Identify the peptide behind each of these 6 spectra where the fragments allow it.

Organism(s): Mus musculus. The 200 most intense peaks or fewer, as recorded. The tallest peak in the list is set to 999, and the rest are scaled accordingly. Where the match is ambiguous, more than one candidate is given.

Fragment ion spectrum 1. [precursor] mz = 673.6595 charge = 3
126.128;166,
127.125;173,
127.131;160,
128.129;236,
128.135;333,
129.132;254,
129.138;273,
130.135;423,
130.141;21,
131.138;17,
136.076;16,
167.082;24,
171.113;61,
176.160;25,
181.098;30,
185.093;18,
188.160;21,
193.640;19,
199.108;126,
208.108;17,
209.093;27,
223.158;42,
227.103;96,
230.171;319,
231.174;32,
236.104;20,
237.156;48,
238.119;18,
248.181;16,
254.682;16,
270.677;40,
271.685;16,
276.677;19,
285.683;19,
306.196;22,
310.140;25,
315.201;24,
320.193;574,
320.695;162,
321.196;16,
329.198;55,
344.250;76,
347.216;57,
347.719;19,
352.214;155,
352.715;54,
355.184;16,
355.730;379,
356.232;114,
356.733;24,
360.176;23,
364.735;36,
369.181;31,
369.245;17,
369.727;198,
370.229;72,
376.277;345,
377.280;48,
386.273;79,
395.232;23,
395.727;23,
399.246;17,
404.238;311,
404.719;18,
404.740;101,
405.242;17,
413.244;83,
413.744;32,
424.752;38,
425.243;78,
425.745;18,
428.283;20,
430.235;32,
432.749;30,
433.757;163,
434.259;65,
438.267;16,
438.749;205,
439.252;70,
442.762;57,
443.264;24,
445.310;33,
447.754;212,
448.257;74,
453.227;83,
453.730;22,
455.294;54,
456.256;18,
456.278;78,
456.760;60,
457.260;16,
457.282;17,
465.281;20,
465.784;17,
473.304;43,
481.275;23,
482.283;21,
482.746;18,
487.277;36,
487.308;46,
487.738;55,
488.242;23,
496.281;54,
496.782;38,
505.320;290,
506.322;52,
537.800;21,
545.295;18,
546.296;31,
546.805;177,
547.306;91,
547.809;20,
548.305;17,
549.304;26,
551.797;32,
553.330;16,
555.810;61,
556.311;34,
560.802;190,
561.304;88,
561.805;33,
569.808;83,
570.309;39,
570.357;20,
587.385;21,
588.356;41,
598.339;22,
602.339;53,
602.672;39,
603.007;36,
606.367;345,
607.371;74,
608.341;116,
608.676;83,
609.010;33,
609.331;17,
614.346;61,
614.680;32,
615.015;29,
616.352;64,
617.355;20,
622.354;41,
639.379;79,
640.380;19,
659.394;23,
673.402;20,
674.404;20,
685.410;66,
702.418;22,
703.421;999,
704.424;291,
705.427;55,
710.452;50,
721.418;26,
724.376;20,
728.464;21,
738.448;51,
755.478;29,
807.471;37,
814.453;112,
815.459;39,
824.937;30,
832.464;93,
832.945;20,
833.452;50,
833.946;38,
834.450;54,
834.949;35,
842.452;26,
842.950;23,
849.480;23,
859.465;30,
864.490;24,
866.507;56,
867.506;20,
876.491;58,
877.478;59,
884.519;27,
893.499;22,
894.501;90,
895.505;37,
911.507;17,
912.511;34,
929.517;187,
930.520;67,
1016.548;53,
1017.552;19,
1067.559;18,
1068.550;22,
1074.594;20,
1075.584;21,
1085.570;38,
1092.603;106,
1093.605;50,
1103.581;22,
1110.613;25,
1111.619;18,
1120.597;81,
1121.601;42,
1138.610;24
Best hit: [TMT6plex]-RSPS[Phospho]VS[Phospho]SPEPTEK[TMT6plex] [favoured]; alternatively [TMT6plex]-RSPS[Phospho]VSS[Phospho]PEPTEK[TMT6plex] [outside chance]
The doubt is over which residue is modified.
Observed mass: 2017.957 Da
Identified fragments for the leading candidate: 126.13 reporter | 127.13 reporter | 127.13 reporter | 128.13 reporter | 128.14 reporter | 129.13 reporter | 129.14 reporter | 130.14 reporter | 130.14 reporter | 131.14 reporter | 167.08 SP-H2O internal | 171.11 PT-CO internal | 181.10 PT-H2O internal | 185.09 SP internal | 193.64 b1^2 | 199.11 PT internal | 209.09 PE-H2O internal | 227.10 PE internal | 230.17 intact tag | 231.17 intact tag+i | 237.16 b2^2 | 276.68 b3-H2O^2 | 285.68 b3^2 | 320.19 b4-H3PO4^2 | 320.70 b4-H3PO4^2+i | 321.20 b4-H3PO4^2+2i | 352.21 y4^2 | 352.72 y4^2+i | 360.18 b4-H2O^2 | 369.18 b4^2 | 369.73 b5-H3PO4^2 | 370.23 b5-H3PO4^2+i | 376.28 y1 | 377.28 y1+i | 386.27 b1 | 445.31 a2 | 453.23 b6-H3PO4^2 | 453.73 b6-H3PO4^2+i | 455.29 b2-H2O | 456.26 y6-H2O^2 | 456.28 b2-NH3 | 457.28 b2-NH3+i | 473.30 b2 | 487.31 y2-H2O | 505.32 y2 | 506.32 y2+i | 553.33 b3-NH3 | 570.36 b3 | 588.36 y3-H2O | 606.37 y3 | 607.37 y3+i | 639.38 b4-H3PO4 | 640.38 b4-H3PO4+i | 685.41 y4-H2O | 703.42 y4 | 704.42 y4+i | 705.43 y4+2i | 738.45 b5-H3PO4 | 814.45 y5-H2O | 815.46 y5-H2O+i | 832.46 y5 | 911.51 y6-H2O | 929.52 y6 | 930.52 y6+i | 1016.55 y7 | 1017.55 y7+i | 1085.57 y8-H3PO4

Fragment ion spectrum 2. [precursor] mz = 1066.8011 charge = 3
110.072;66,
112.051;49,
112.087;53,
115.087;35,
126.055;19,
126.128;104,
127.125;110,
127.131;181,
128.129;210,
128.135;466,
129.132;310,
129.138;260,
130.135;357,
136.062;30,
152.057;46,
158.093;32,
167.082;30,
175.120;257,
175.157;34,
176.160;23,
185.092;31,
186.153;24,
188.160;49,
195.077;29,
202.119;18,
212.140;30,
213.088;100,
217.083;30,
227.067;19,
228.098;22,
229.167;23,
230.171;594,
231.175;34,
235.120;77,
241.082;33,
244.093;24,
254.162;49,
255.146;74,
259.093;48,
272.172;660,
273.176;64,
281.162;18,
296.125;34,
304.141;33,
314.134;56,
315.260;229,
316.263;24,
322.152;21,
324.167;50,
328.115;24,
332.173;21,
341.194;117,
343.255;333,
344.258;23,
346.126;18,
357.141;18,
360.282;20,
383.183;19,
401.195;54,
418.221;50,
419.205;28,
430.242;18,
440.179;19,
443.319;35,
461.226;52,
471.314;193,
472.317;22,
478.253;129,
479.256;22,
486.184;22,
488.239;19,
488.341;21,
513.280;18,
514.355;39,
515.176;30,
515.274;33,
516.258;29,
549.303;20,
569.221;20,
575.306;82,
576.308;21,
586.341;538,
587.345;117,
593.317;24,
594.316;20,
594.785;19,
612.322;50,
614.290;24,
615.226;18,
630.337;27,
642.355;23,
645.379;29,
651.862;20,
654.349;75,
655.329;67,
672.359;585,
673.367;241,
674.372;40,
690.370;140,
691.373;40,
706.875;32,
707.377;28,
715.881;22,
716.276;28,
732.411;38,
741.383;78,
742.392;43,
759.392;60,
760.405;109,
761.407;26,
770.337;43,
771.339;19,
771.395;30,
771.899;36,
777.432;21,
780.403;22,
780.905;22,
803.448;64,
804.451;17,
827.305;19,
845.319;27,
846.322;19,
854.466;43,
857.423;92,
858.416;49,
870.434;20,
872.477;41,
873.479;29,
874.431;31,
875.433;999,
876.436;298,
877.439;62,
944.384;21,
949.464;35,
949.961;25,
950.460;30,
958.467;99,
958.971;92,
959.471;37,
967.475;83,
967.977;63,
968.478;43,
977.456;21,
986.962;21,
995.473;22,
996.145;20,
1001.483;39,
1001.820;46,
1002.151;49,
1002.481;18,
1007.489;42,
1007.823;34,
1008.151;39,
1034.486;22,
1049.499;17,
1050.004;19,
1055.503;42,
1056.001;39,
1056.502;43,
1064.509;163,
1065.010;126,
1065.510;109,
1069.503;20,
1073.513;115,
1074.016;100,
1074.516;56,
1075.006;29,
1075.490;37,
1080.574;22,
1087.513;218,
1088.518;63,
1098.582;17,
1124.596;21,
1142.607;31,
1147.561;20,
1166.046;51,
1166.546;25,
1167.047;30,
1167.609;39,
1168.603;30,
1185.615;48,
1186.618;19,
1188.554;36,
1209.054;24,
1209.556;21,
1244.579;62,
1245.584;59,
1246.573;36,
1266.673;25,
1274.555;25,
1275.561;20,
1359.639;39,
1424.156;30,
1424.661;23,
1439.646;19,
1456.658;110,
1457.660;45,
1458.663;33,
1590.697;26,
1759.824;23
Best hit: [TMT6plex]-LQDSSDPDTGS[Phospho]EEEVSSRLSPPHS[Phospho]PR [uncertain]; alternatively [TMT6plex]-LQDSSDPDTGSEEEVS[Phospho]SRLSPPHS[Phospho]PR [outside chance]; alternatively [TMT6plex]-LQDSSDPDTGSEEEVSS[Phospho]RLSPPHS[Phospho]PR [outside chance]; alternatively [TMT6plex]-LQDSSDPDT[Phospho]GSEEEVSSRLSPPHS[Phospho]PR [outside chance]
The doubt is over which residue is modified.
Observed mass: 3197.381 Da
Identified fragments for the leading candidate: 110.07 imm. H | 112.09 imm. R-NH3 | 126.13 reporter | 127.13 reporter | 127.13 reporter | 128.13 reporter | 128.14 reporter | 129.13 reporter | 129.14 reporter | 130.14 reporter | 158.09 y1-NH3 | 167.08 SP-H2O internal | 175.12 y1 | 185.09 SP internal | 213.09 DP internal | 217.08 DT internal | 230.17 intact tag | 231.18 intact tag+i | 235.12 PH internal | 241.08 EE-H2O internal | 244.09 QD internal | 254.16 y2-H2O | 255.15 y2-NH3 | 259.09 EE internal | 272.17 y2 | 273.18 y2+i | 296.13 PDT-H2O internal | 314.13 PDT internal | 315.26 a1 | 316.26 a1+i | 328.12 DPD internal | 332.17 PPH internal | 341.19 y3-H3PO4 | 343.26 b1 | 344.26 b1+i | 419.21 SPPH internal | 430.24 VSSR internal | 443.32 a2 | 471.31 b2 | 472.32 b2+i | 478.25 y4-H3PO4 | 479.26 y4-H3PO4+i | 575.31 y5-H3PO4 | 576.31 y5-H3PO4+i | 586.34 b3 | 587.35 b3+i | 672.36 y6-H3PO4 | 673.37 y6-H3PO4+i | 674.37 y6-H3PO4+2i | 715.88 y13-H3PO4^2 | 732.41 a5 | 759.39 y7-H3PO4 | 760.41 b5 | 761.41 b5+i | 770.34 y6 | 771.34 y6+i | 780.40 y14-H3PO4^2 | 780.91 y14-H3PO4^2+i | 857.42 b6-H2O | 858.42 b6-H2O+i | 872.48 y8-H3PO4 | 873.48 y8-H3PO4+i | 875.43 b6 | 876.44 b6+i | 877.44 b6+2i | 1069.50 b8-H2O | 1087.51 b8 | 1088.52 b8+i | 1166.05 b20-H3PO4^2 | 1166.55 b20-H3PO4^2+i | 1167.05 b20-H3PO4^2+2i | 1188.55 b9

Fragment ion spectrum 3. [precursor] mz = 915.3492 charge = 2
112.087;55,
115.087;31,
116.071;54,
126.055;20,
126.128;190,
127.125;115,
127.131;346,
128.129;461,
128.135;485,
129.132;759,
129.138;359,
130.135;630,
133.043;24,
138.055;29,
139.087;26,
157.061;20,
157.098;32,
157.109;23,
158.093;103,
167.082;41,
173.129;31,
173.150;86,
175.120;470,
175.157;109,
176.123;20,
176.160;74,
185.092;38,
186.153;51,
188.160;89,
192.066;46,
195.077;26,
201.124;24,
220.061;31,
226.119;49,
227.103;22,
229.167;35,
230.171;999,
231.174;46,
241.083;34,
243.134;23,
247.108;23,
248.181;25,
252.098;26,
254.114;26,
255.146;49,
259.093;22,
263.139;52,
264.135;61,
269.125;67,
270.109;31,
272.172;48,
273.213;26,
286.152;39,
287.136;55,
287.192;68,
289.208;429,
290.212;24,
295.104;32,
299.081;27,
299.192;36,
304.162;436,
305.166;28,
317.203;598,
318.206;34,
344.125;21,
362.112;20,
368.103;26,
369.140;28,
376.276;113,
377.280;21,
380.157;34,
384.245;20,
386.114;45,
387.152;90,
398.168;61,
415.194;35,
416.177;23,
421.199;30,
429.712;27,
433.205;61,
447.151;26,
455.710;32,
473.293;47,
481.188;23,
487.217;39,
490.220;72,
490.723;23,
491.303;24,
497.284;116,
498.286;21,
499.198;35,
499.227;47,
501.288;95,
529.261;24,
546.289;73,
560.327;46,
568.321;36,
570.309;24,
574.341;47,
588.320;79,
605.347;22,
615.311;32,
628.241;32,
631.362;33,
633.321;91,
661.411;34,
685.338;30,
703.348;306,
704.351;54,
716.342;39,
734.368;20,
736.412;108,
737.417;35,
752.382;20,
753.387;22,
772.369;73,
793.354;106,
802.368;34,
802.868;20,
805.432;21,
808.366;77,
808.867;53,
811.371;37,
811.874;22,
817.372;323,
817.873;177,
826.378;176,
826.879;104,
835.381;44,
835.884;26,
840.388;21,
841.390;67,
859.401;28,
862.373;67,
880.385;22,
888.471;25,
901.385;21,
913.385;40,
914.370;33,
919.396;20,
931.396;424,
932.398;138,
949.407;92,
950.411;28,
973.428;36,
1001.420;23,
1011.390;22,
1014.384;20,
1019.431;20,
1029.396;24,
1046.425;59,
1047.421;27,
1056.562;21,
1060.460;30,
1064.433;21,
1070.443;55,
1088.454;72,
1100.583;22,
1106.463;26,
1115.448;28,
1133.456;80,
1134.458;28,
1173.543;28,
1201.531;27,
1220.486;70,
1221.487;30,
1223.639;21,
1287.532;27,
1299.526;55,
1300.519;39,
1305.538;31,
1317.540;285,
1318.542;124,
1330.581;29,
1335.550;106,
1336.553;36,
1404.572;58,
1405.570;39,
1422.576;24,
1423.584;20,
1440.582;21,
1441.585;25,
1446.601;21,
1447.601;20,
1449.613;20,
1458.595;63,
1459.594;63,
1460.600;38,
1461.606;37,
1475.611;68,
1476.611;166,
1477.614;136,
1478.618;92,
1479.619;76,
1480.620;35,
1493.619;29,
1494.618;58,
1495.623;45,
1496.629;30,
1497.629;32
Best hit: [TMT6plex]-SPSSDS[Phospho]S[Phospho]C[Carbamidomethyl]SLEER [probable]; alternatively [TMT6plex]-SPSSDS[Phospho]SC[Carbamidomethyl]S[Phospho]LEER [outside chance]
The doubt is over which residue is modified.
Calculated mass: 1828.6790 Da | Observed mass: 1828.684 Da
Identified fragments for the leading candidate: 112.09 imm. R-NH3 | 126.13 reporter | 127.13 reporter | 127.13 reporter | 128.13 reporter | 128.14 reporter | 129.13 reporter | 129.14 reporter | 130.14 reporter | 133.04 imm. C(cam) | 157.11 y1-H2O | 158.09 y1-NH3 | 175.12 y1 | 176.12 y1+i | 230.17 intact tag | 231.17 intact tag+i | 286.15 y2-H2O | 287.14 y2-NH3 | 289.21 a1 | 290.21 a1+i | 304.16 y2 | 305.17 y2+i | 317.20 b1 | 318.21 b1+i | 387.15 PSSD internal | 415.19 y3-H2O | 416.18 y3-NH3 | 433.21 y3 | 473.29 a3 | 501.29 b3 | 529.26 y4-NH3 | 546.29 y4 | 560.33 a4 | 570.31 b4-H2O | 588.32 b4 | 615.31 y5-H2O | 633.32 y5 | 685.34 b5-H2O | 703.35 b5 | 704.35 b5+i | 772.37 b6-H3PO4 | 793.35 y6 | 862.37 y7-H3PO4 | 1299.53 b10-H3PO4 | 1300.52 b10-H3PO4+i

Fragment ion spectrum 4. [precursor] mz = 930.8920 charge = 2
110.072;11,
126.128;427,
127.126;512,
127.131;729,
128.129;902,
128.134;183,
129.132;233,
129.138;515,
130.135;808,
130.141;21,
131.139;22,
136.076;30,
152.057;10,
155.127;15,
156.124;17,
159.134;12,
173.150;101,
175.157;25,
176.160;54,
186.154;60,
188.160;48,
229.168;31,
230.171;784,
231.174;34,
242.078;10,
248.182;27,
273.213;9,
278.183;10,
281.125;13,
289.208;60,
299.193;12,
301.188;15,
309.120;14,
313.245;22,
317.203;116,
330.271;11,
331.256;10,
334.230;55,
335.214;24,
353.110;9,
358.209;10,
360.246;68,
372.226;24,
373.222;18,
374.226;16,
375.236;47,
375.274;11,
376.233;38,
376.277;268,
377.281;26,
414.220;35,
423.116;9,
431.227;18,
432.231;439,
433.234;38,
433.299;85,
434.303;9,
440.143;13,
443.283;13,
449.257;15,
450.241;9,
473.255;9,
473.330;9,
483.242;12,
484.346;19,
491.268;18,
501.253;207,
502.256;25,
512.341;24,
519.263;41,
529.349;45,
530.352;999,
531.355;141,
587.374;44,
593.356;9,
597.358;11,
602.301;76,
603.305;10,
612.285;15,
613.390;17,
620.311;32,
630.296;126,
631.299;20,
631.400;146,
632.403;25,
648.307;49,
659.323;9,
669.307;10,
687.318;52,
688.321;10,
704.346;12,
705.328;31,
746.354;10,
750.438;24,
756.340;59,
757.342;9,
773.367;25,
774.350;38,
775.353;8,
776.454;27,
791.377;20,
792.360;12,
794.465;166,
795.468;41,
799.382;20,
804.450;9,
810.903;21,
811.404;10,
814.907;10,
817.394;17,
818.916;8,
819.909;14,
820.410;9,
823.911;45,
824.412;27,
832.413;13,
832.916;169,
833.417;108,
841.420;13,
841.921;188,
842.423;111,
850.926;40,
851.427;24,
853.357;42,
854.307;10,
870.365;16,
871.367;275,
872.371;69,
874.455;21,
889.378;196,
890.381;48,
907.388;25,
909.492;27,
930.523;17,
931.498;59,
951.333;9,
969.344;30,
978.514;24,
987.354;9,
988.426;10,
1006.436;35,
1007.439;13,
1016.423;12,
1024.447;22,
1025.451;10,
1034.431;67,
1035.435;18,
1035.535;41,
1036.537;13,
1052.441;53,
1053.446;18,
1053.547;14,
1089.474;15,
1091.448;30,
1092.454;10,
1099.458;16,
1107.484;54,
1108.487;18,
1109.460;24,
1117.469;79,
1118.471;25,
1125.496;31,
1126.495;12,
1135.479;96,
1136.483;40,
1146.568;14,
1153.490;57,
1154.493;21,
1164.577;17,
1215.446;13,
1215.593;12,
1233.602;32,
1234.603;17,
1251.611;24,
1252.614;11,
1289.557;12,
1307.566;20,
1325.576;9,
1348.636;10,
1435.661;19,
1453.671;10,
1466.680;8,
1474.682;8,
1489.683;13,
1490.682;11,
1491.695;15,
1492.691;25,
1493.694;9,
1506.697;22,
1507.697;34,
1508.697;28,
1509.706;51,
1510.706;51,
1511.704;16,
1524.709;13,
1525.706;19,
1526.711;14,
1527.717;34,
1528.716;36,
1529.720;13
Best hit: [TMT6plex]-SDS[Phospho]EGS[Phospho]DYTPGK[TMT6plex] [favoured]; alternatively [TMT6plex]-SDS[Phospho]EGSDYT[Phospho]PGK[TMT6plex] [outside chance]; alternatively [TMT6plex]-SDSEGS[Phospho]DYT[Phospho]PGK[TMT6plex] [outside chance]
The doubt is over which residue is modified.
Observed mass: 1859.769 Da
Identified fragments for the leading candidate: 126.13 reporter | 127.13 reporter | 127.13 reporter | 128.13 reporter | 128.13 reporter | 129.13 reporter | 129.14 reporter | 130.14 reporter | 130.14 reporter | 131.14 reporter | 136.08 imm. Y | 230.17 intact tag | 231.17 intact tag+i | 289.21 a1 | 317.20 b1 | 376.28 y1 | 377.28 y1+i | 414.22 b2-H2O | 432.23 b2 | 433.23 b2+i | 433.30 y2 | 434.30 y2+i | 501.25 b3-H3PO4 | 502.26 b3-H3PO4+i | 512.34 y3-H2O | 530.35 y3 | 531.36 y3+i | 613.39 y4-H2O | 630.30 b4-H3PO4 | 631.30 b4-H3PO4+i | 631.40 y4 | 632.40 y4+i | 687.32 b5-H3PO4 | 688.32 b5-H3PO4+i | 776.45 y5-H2O | 794.47 y5 | 795.47 y5+i | 909.49 y6 | 969.34 b7-H3PO4 | 978.51 y7-H3PO4 | 1035.54 y8-H3PO4 | 1036.54 y8-H3PO4+i | 1164.58 y9-H3PO4

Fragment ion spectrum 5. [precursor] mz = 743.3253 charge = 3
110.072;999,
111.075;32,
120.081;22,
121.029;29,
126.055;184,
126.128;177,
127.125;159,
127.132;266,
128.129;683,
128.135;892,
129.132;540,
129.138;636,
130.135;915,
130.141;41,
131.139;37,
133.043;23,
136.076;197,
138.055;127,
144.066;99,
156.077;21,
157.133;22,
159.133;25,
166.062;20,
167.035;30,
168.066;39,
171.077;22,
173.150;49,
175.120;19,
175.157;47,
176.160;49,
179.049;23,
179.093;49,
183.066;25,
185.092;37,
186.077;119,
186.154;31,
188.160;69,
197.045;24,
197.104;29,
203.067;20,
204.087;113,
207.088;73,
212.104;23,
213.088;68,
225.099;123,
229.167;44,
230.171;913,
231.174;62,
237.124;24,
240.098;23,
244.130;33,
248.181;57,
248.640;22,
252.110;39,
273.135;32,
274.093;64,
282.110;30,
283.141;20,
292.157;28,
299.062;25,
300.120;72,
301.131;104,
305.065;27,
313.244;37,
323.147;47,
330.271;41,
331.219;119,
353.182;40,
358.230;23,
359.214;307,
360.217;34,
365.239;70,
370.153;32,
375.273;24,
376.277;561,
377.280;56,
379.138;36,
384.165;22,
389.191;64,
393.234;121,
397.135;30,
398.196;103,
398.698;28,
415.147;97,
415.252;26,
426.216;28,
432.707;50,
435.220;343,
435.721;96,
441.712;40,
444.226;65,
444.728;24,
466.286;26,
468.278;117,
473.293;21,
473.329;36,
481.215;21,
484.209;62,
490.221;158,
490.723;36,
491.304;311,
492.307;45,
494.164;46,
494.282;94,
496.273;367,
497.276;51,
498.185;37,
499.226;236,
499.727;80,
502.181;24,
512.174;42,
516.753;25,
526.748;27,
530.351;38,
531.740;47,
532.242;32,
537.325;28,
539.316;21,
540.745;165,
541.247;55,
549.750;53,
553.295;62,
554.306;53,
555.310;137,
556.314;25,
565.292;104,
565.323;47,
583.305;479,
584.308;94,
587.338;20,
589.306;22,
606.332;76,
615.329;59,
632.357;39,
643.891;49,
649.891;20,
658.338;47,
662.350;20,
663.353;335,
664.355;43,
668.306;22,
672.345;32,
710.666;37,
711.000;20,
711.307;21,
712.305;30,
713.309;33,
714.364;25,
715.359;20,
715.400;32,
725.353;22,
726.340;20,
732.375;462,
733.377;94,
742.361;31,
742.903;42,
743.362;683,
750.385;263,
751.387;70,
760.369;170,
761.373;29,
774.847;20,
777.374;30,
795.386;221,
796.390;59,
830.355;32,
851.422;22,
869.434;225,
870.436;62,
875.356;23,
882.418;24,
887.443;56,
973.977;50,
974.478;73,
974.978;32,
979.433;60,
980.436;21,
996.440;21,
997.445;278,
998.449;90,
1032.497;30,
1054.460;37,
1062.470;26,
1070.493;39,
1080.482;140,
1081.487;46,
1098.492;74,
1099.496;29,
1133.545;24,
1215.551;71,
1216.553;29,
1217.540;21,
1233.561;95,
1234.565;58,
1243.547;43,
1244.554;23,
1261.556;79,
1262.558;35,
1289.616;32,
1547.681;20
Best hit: [TMT6plex]-EHSPDSDTYHS[Phospho]GDDK[TMT6plex] [secure]
Calculated mass: 2226.9472 Da | Observed mass: 2226.954 Da
Identified fragments: 110.07 imm. H | 111.08 imm. H+i | 126.13 reporter | 127.13 reporter | 127.13 reporter | 128.13 reporter | 128.14 reporter | 129.13 reporter | 129.14 reporter | 130.14 reporter | 130.14 reporter | 131.14 reporter | 136.08 imm. Y | 185.09 SP internal | 197.10 HS-CO internal | 203.07 DS internal | 207.09 HS-H2O internal | 213.09 PD internal | 225.10 HS internal | 230.17 intact tag | 231.17 intact tag+i | 248.64 b2^2 | 273.14 YH-CO internal | 282.11 SPD-H2O internal | 292.16 b3^2 | 300.12 SPD internal | 301.13 YH internal | 305.07 HS[Phospho] internal | 331.22 a1 | 359.21 b1 | 360.22 b1+i | 376.28 y1 | 377.28 y1+i | 389.19 b5-H2O^2 | 398.20 b5^2 | 398.70 b5^2+i | 415.15 PDSD internal | 432.71 b6-H2O^2 | 435.22 y6-H3PO4^2 | 435.72 y6-H3PO4^2+i | 441.71 b6^2 | 468.28 a2 | 473.29 y2-H2O | 484.21 y6^2 | 490.22 b7-H2O^2 | 490.72 b7-H2O^2+i | 491.30 y2 | 492.31 y2+i | 496.27 b2 | 497.28 b2+i | 499.23 b7^2 | 499.73 b7^2+i | 516.75 y7-H3PO4^2 | 540.75 b8-H2O^2 | 541.25 b8-H2O^2+i | 549.75 b8^2 | 555.31 a3 | 556.31 a3+i | 565.29 b3-H2O | 583.31 b3 | 584.31 b3+i | 589.31 y3-NH3 | 606.33 y3 | 662.35 b4-H2O | 663.35 y4 | 664.36 y4+i | 668.31 y10-H3PO4^2 | 710.67 prec-H3PO4^3 | 711.00 prec-H3PO4^3+i | 732.38 y5-H3PO4 | 733.38 y5-H3PO4+i | 777.37 b5-H2O | 795.39 b5 | 796.39 b5+i | 830.36 y5 | 869.43 y6-H3PO4 | 870.44 y6-H3PO4+i | 882.42 b6 | 979.43 b7-H2O | 980.44 b7-H2O+i | 997.45 b7 | 998.45 b7+i | 1032.50 y7-H3PO4 | 1070.49 a8 | 1080.48 b8-H2O | 1081.49 b8-H2O+i | 1098.49 b8 | 1099.50 b8+i | 1133.55 y8-H3PO4 | 1233.56 a9 | 1234.57 a9+i | 1243.55 b9-H2O | 1244.55 b9-H2O+i | 1261.56 b9 | 1262.56 b9+i | 1547.68 y12-H3PO4

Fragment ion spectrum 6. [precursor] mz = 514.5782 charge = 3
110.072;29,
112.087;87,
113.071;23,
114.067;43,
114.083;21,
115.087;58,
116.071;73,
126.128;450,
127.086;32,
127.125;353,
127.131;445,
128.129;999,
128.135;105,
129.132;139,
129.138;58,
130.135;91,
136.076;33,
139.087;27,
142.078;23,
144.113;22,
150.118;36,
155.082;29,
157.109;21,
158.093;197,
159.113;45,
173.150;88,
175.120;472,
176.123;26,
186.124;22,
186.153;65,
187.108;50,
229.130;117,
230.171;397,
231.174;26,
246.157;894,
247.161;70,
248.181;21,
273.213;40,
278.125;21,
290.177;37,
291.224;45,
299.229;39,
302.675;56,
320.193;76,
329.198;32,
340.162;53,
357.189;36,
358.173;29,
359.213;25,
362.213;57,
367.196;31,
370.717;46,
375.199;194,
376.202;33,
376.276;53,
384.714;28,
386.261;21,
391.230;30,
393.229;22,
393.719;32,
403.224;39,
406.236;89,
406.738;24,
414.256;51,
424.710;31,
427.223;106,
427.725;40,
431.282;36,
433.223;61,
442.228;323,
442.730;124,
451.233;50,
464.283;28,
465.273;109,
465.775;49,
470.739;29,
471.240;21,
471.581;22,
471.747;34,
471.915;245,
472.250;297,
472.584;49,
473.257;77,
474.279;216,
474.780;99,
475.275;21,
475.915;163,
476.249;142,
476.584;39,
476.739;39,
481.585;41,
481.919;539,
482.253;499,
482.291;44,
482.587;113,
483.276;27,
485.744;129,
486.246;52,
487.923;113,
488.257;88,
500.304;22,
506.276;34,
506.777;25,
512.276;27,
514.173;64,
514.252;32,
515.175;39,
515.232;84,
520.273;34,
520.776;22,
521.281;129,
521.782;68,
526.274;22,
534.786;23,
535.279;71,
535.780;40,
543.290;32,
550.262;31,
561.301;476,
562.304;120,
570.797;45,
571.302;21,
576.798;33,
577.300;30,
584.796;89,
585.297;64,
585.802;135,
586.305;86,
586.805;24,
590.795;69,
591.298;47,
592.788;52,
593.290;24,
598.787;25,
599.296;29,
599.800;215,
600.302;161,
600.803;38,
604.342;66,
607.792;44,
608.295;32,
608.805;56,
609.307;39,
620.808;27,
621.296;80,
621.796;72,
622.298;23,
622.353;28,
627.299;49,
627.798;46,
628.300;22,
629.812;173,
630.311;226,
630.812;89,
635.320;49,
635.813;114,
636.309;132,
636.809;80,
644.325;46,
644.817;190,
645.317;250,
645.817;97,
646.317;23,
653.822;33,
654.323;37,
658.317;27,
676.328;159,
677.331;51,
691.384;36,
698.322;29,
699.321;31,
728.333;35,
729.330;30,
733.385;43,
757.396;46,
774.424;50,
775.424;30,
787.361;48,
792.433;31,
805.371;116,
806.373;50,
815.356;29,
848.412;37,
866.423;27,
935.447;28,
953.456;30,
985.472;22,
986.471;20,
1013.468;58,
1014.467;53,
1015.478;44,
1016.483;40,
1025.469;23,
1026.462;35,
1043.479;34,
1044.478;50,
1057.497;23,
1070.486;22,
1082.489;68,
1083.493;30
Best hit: [TMT6plex]-PSS[Phospho]REDSVEAR [favoured]; alternatively [TMT6plex]-PS[Phospho]SREDSVEAR [outside chance]
The doubt is over which residue is modified.
Observed mass: 1540.713 Da
Identified fragments for the leading candidate: 112.09 imm. R-NH3 | 126.13 reporter | 127.13 reporter | 127.13 reporter | 128.13 reporter | 128.14 reporter | 129.13 reporter | 129.14 reporter | 130.14 reporter | 157.11 y1-H2O | 158.09 y1-NH3 | 159.11 SV-CO internal | 175.12 y1 | 176.12 y1+i | 187.11 SV internal | 229.13 y2-NH3 | 230.17 intact tag | 231.17 intact tag+i | 246.16 y2 | 247.16 y2+i | 299.23 a1 | 320.19 b4-H3PO4^2 | 357.19 y3-H2O | 358.17 y3-NH3 | 375.20 y3 | 376.20 y3+i | 384.71 b5-H3PO4^2 | 386.26 a2 | 414.26 b2 | 442.23 b6-H3PO4^2 | 442.73 b6-H3PO4^2+i | 481.92 prec-H3PO4^3 | 482.25 prec-H3PO4^3+i | 482.59 prec-H3PO4^3+2i | 483.28 b3-H3PO4 | 485.74 b7-H3PO4^2 | 486.25 b7-H3PO4^2+i | 535.28 b8-H3PO4^2 | 535.78 b8-H3PO4^2+i | 543.29 y5-H2O | 561.30 y5 | 562.30 y5+i | 599.80 b9-H3PO4^2 | 600.30 b9-H3PO4^2+i | 600.80 b9-H3PO4^2+2i | 635.32 b10-H3PO4^2 | 658.32 y6-H2O | 676.33 y6 | 677.33 y6+i | 787.36 y7-H2O | 805.37 y7 | 806.37 y7+i